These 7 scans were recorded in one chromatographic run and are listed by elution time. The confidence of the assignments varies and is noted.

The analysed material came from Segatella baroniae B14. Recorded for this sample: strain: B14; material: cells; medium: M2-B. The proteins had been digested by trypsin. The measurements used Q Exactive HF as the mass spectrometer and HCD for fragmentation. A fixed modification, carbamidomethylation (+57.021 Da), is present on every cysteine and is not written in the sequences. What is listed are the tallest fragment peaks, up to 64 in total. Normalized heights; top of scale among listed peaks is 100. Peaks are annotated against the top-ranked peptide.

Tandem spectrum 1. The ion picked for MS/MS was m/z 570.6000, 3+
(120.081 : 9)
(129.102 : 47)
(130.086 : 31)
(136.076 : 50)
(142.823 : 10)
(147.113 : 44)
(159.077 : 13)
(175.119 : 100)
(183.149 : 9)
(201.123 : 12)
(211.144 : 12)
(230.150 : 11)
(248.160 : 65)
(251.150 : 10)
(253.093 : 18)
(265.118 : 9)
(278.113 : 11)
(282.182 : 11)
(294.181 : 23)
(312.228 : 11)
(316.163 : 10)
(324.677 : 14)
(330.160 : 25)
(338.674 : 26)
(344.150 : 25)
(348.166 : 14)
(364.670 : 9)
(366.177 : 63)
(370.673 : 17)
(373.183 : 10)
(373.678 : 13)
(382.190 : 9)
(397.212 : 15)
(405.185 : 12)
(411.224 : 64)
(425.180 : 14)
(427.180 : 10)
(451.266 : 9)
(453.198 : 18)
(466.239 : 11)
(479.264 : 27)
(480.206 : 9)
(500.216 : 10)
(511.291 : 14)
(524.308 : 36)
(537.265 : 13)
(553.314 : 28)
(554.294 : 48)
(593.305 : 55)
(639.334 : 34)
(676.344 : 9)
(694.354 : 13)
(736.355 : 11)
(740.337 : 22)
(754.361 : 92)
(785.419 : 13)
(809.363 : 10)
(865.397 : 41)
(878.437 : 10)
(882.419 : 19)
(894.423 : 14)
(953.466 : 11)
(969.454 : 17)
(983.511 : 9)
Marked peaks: 147.113: y1 +K, 248.160: y2 +T, 411.224: y3 +Y, 524.308: y4 +I, 639.334: y5 +D, 754.361: y6 +D, 882.419: y7 +Q, 969.454: y8 +S, 366.177: b3 +LDH, 479.264: b4 +I, 593.305: b5 +N, 740.337: b6 +M(ox), 370.673: b6(2+), 129.102: y1-18, 130.086: y1-17, 230.150: y2-18, 736.355: y6-18, 865.397: y7-17, 348.166: b3-18, 676.344: b6-64, 809.363: b7-18, 405.185: b7-18(2+), 201.123: a2, 451.266: a4, 251.150: int HI, 253.093: int DH, 265.118: int YT, 136.076: imm(Y)
ID: LDHINM(ox)SQDDIYTK picked at isotope +1, probability 99%
Modifications: oxidation on M6; Cleavages seen: 11 of 13; Protein match: DUF4468 domain-containing protein (PBR_0165, D8DYB2); Residues: 100-113; Species: Segatella baroniae; Measured neutral mass: 1708.778 Da (M+1 peak); Order not shown by the fragments: L1-H3

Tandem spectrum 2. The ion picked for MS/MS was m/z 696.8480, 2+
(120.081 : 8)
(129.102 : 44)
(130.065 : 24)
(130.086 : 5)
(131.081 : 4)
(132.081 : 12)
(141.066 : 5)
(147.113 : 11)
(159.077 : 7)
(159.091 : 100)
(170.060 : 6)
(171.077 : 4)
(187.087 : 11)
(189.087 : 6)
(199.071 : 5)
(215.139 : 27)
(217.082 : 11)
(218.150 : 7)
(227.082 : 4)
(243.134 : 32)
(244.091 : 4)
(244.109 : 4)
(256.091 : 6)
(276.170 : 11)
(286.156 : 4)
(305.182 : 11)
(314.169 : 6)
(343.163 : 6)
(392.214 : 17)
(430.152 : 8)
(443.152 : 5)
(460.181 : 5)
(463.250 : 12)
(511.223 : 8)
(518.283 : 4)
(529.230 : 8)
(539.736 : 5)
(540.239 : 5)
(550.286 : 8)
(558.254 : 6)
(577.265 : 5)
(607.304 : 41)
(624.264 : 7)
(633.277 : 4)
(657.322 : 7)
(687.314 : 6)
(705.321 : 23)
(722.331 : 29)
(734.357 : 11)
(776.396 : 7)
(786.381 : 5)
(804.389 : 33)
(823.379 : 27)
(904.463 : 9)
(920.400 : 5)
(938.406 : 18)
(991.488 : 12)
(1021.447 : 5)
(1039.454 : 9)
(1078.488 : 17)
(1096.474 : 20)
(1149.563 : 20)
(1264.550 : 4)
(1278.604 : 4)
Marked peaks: 147.113: y1 +K, 518.283: y4 +EEI, 734.357: y6 +SE, 904.463: y8 +GL, 991.488: y9 +S, 1149.563: y11 +AS, 1278.604: y12 +E, 243.134: b2 +IE, 314.169: b3 +A, 129.102: y1-18, 130.086: y1-17, 215.139: a2
ID: IEASSGLSEEEIK picked at isotope +1, probability 99%
Modifications: none; Cleavages seen: 8 of 12; Protein match: Chaperone protein DnaK (dnaK, D8DYF6); Residues: 496-508; Species: Segatella baroniae; Measured neutral mass: 1391.681 Da (M+1 peak); Order not shown by the fragments: G6-L7, S8-E9, E10-I12

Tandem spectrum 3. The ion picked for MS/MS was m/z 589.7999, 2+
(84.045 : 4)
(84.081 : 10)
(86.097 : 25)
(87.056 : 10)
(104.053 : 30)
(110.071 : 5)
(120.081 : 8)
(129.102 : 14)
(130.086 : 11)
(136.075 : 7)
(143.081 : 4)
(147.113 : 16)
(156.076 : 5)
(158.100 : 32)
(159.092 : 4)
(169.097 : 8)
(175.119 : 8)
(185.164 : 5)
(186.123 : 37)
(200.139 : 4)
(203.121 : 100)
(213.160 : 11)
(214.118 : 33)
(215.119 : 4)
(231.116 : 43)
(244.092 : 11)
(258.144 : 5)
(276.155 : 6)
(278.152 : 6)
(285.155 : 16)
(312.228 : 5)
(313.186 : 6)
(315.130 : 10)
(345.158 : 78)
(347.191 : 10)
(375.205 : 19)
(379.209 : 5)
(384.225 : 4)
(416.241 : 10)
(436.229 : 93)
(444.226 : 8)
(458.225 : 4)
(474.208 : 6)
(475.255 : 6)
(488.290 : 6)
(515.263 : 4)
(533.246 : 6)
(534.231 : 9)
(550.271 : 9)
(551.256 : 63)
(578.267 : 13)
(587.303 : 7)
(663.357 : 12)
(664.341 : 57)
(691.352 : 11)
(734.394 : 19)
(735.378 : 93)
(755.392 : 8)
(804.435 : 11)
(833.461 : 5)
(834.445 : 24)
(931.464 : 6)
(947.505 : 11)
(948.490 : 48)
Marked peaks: 175.119: y1 +R, 379.209: y3 +FG, 436.229: y4 +G, 551.256: y5 +N(deam), 664.341: y6 +I, 735.378: y7 +A, 834.445: y8 +V, 948.490: y9 +N, 231.116: b2 +MV, 345.158: b3 +N, 444.226: b4 +V, 515.263: b5 +A, 534.231: y5-17, 931.464: y9-17, 203.121: a2, 186.123: int VN-28, 214.118: int VN, 285.155: int NVA, 313.186: int VNV, 384.225: int VNVA, 86.097: imm(L/I), 87.056: imm(N), 104.053: imm(M), 120.081: imm(F)
ID: MVNVAIN(deam)GFGR, probability 99%
Modifications: deamidation on N7; Mass error: -5.2 ppm; Cleavages seen: 8 of 10; Protein match: Glyceraldehyde-3-phosphate dehydrogenase (gap, D8DZJ1); Residues: 1-11; Species: Segatella baroniae; Measured neutral mass: 1177.585 Da; Order not shown by the fragments: M1-V2, F9-G10

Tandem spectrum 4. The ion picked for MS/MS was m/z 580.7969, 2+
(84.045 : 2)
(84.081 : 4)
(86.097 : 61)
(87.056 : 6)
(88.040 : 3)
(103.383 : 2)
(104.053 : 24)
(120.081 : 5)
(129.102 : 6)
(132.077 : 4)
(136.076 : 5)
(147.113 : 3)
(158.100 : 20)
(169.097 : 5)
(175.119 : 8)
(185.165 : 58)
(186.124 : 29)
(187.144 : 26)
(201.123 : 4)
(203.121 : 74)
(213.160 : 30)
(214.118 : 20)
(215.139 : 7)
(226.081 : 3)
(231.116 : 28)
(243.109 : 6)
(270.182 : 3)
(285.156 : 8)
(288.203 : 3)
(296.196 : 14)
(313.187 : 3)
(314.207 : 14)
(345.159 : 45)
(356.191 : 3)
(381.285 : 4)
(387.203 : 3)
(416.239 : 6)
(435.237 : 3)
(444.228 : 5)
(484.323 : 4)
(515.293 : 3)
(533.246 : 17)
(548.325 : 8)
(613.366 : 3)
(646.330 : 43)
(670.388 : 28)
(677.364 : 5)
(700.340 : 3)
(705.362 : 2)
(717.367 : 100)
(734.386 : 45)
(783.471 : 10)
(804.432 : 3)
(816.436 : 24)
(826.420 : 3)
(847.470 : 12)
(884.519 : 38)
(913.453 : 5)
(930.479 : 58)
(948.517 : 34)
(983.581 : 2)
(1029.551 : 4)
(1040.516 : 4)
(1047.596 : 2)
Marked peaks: 175.119: y1 +R, 533.246: y5, 646.330: y6 +I, 717.367: y7 +A, 816.436: y8 +V, 930.479: y9 +N, 1029.551: y10 +V, 231.116: b2 +MV, 345.159: b3 +N, 444.228: b4 +V, 700.340: y7-17, 913.453: y9-17, 203.121: a2, 186.124: int VN-28, 214.118: int VN, 285.156: int NVA, 313.187: int VNV, 86.097: imm(L/I), 87.056: imm(N), 104.053: imm(M), 120.081: imm(F)
ID: MVNVAIN(-nh3)GFGR, probability 70%
Measured neutral mass: 1159.579 Da

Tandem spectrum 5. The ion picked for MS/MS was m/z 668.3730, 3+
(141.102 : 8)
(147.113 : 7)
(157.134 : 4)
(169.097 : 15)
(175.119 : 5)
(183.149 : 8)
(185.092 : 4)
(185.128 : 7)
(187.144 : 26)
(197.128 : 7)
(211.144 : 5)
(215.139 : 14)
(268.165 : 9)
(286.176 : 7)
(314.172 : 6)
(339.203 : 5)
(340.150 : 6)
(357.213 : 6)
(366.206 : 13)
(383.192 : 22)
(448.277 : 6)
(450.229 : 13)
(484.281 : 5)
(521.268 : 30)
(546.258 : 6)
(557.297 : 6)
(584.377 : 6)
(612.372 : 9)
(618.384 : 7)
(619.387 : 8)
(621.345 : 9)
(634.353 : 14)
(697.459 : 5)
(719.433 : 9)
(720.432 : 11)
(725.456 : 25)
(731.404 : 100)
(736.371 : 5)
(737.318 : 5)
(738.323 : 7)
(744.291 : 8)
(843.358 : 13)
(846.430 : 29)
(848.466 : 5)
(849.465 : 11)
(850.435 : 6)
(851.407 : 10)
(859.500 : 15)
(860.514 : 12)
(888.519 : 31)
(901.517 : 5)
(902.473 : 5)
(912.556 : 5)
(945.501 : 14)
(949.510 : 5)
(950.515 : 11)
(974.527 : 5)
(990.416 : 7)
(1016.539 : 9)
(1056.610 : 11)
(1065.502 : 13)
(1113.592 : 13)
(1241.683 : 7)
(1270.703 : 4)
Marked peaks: 175.119: y1 +R, 450.229: y4 +STS, 521.268: y5 +A, 634.353: y6 +L, 731.404: y7 +P, 366.206: y7(2+), 846.430: y8 +D, 945.501: y9 +V, 1016.539: y10 +A, 1113.592: y11 +P, 557.297: y11(2+), 612.372: b6, 725.456: b7 +I, 888.519: b8 +Y, 1056.610: b10 +PA, 1270.703: b12 +VD, 484.281: b9-18(2+), 584.377: a6, 697.459: a7, 141.102: int PA-28, 157.134: int IA-28, 169.097: int PA, 183.149: int PL-28, 185.128: int IA, 211.144: int PL, 268.165: int PAV, 314.172: int IAE, 383.192: int PAVD
ID: KIAELGIYPAVDPLASTSR picked at isotope +2, probability 99%
Modifications: none; Cleavages seen: 11 of 18; Protein match: ATP synthase subunit beta (atpD, D8DW44); Residues: 367-385; Species: Segatella baroniae; Measured neutral mass: 2002.097 Da (M+2 peak); Order not shown by the fragments: K1-G6, S16-S18

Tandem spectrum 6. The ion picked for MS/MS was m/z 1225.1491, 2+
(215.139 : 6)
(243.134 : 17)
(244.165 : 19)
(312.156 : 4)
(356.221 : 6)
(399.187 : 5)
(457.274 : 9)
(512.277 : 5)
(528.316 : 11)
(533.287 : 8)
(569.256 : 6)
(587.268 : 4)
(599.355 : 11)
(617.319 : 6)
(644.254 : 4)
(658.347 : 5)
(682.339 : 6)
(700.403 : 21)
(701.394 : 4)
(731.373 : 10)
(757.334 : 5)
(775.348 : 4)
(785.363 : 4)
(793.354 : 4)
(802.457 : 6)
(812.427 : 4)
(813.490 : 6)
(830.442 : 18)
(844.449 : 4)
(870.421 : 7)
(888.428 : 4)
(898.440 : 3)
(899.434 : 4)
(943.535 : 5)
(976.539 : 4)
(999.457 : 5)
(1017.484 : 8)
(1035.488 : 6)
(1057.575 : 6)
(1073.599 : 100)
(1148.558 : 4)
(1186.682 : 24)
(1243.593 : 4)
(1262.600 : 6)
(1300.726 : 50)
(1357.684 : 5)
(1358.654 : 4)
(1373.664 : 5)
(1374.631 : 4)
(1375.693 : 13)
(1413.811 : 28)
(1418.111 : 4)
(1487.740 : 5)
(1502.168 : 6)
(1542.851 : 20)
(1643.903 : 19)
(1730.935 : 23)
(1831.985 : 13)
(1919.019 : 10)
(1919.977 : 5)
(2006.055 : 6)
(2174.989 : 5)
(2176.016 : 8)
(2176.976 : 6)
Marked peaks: 244.165: y2 +PK, 457.274: y5 +GGV, 528.316: y6 +A, 599.355: y7 +A, 700.403: y8 +T, 813.490: y9 +I, 976.539: y10 +Y, 1073.599: y11 +P, 1186.682: y12 +L, 1300.726: y13 +N, 1413.811: y14 +I, 1542.851: y15 +E, 1643.903: y16 +T, 1730.935: y17 +S, 1831.985: y18 +T, 1919.019: y19 +S, 2006.055: y20 +S, 243.134: b2 +IE, 356.221: b3 +L, 617.319: b6 +SSS, 1035.488: b10, 1148.558: b11 +I, 1262.600: b12 +N, 1375.693: b13 +L, 512.277: b5-18, 888.428: b9-18, 1017.484: b10-18, 1357.684: b13-18, 1358.654: b13-17, 215.139: a2
ID: IELSSSTSTEINLPYITAAGGVPK picked at isotope +1, probability 99%
Modifications: none; Cleavages seen: 19 of 23; Protein match: Chaperone protein DnaK (dnaK, D8DYF6); Residues: 264-287; Species: Segatella baroniae; Measured neutral mass: 2448.284 Da (M+1 peak); Order not shown by the fragments: I1-E2, G20-V22, P23-K24

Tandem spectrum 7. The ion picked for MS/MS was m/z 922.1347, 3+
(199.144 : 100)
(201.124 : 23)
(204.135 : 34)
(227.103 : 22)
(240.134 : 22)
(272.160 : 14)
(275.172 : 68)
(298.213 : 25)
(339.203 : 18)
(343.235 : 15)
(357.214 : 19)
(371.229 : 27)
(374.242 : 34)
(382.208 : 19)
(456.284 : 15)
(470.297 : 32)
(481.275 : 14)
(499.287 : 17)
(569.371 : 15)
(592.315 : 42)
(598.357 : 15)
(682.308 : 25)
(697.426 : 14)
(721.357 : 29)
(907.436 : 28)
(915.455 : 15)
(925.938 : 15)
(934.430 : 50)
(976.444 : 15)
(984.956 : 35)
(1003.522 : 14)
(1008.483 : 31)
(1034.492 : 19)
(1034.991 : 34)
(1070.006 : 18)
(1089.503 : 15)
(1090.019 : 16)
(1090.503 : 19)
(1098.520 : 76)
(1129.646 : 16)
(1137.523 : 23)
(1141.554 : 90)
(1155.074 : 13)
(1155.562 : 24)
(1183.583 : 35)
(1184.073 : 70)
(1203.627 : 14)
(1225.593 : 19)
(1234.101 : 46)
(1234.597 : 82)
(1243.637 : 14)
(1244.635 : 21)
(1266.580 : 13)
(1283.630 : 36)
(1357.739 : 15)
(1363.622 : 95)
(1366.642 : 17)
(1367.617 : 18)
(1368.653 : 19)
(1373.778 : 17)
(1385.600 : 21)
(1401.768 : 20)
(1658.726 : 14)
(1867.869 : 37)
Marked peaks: none
ID: unassigned
Measured neutral mass: 2763.382 Da